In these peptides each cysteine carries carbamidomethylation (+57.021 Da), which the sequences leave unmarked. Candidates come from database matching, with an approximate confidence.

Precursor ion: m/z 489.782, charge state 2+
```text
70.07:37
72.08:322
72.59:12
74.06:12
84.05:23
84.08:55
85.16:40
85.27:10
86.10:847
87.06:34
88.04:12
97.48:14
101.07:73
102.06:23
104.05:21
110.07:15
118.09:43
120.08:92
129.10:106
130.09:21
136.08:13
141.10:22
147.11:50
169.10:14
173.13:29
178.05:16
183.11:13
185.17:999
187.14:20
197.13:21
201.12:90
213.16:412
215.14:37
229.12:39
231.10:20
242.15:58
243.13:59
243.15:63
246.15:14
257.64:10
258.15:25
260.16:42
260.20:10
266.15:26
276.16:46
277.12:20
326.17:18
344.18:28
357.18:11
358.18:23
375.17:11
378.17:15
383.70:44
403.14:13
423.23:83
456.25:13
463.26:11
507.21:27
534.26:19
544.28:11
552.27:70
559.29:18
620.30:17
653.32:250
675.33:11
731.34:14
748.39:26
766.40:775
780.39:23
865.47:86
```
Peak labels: a2 = 185.17 | imm L/I = 86.10 | y6 = 766.40 | b2 = 213.16 | imm V = 72.08 | y5 = 653.32 | y1-H2O = 129.10 | imm F = 120.08 | y7 = 865.47 | y3 = 423.23 | y4 = 552.27 | imm K-NH3 = 84.08 | y1 = 147.11 | y2 = 276.16 | y6²⁺ = 383.70 | IT internal = 215.14 | ITE internal = 344.18 | TEFE internal = 507.21 | y6-H2O = 748.39 | y2-H2O = 258.15 | imm E-H2O = 84.05 | imm E = 102.06 | IT-H2O internal = 197.13 | y1-NH3 = 130.09 | TE internal = 231.10 | EF internal = 277.12 | IT-CO internal = 187.14 | y4-H2O = 534.26 | ITE-H2O internal = 326.17 | TEF internal = 378.17 | imm T = 74.06
Match: LVITEFEK
Confidence: 99%
Mods: none; Theoretical neutral mass: 977.5433 Da; Explained intensity: 82%; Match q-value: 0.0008; Order taken from the database: none

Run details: Proteins were digested with trypsin. The fragmentation method was HCD, and the measurements were made on Q Exactive.